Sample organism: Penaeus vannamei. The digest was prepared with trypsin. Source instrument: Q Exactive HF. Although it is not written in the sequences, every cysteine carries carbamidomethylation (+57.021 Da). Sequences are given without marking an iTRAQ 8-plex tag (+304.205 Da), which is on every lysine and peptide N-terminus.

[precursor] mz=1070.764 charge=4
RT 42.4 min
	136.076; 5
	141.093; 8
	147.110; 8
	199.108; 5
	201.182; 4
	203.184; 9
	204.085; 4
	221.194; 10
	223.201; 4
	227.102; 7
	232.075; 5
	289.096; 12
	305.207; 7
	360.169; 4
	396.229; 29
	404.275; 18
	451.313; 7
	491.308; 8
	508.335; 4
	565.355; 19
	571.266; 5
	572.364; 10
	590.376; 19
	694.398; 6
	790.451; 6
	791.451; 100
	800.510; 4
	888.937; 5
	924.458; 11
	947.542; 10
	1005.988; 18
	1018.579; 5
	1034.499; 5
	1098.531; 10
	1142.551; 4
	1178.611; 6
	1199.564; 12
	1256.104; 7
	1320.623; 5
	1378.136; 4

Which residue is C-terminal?
The residue is lysine (K).

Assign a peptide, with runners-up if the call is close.
VSVPIVSDDECRDAYGQSDIEDSM[Oxidation]ICAGVPEGGK
Match probability: 99%

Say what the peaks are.
Y immonium = 136.076, int PE-CO = 199.108, int PE = 227.102, int CA = 232.075, int CAG = 289.096, y5++ = 396.229, b1 = 404.275, y1 = 451.313, b2 = 491.308, y2 = 508.335, y3 = 565.355, b3-H2O = 572.364, b3 = 590.376, y4 = 694.398, y5 = 791.451, b5 = 800.510, b13++ = 888.937, b14++ = 924.458, y7 = 947.542, b15++ = 1005.988, y8 = 1018.579, b16++ = 1034.499, b17++ = 1098.531, y9 = 1178.611, b19++ = 1199.564, b20++ = 1256.104, b21++ = 1320.623, b22++ = 1378.136

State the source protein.
Trypsinogen 2 (C7M84_012950, A0A3R7M136), residues 182 to 215; it is shared, with other genes numbering 3.